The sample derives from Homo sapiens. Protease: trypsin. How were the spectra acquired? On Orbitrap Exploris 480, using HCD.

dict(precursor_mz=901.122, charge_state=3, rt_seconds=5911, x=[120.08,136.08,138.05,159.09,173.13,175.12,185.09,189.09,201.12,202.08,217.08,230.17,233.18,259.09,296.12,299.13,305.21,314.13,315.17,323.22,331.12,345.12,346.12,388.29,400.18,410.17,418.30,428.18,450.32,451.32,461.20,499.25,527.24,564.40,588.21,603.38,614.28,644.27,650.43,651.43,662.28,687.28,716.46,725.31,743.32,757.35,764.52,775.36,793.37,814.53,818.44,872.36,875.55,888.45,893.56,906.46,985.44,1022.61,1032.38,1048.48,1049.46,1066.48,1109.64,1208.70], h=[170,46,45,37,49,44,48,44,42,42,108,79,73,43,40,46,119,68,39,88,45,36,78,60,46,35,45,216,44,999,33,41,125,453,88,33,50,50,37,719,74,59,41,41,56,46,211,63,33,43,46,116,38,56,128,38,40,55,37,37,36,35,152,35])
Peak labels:
451.32: y1
564.40: y2
651.43: y3
764.52: y4
893.56: y5
1022.61: y6
1109.64: y7
1208.70: y8
818.44: y13 2+
793.37: b7
906.46: b8
1066.48: b9
875.55: y5-H2O
314.13: b3-H2O
461.20: b4-H2O
662.28: b6-H2O
775.36: b7-H2O
888.45: b8-H2O
1048.48: b9-H2O
1049.46: b9-NH3
173.13: internal SL-CO
185.09: internal PS
189.09: internal SE-CO
201.12: internal SL
202.08: internal NS
217.08: internal SE
259.09: internal EE
299.13: internal PSGG
315.17: internal NSL
331.12: internal SGGE
345.12: internal C(cam)PS
346.12: internal SEE
428.18: internal PSGGE
527.24: internal PSGGEV
120.08: F immonium
305.21: whole tag
Leading candidate: ETTFNSLLC(cam)PSGGEVSEELSLK(tmtpro)
Confidence: high, 99%
Modifications: carbamidomethylation on C9 and a TMTpro tag on K22
Elemental formula: C110[13C]7H190N26[15N]2O42S
Monoisotopic mass: 2700.3489 Da
Intensity explained: 76%
Cleavages seen: 11 of 21
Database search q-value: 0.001
Protein's organism: Homo sapiens
Measured neutral mass: 2700.344 Da
Stretches of unproven order: E1-L7, P10-E14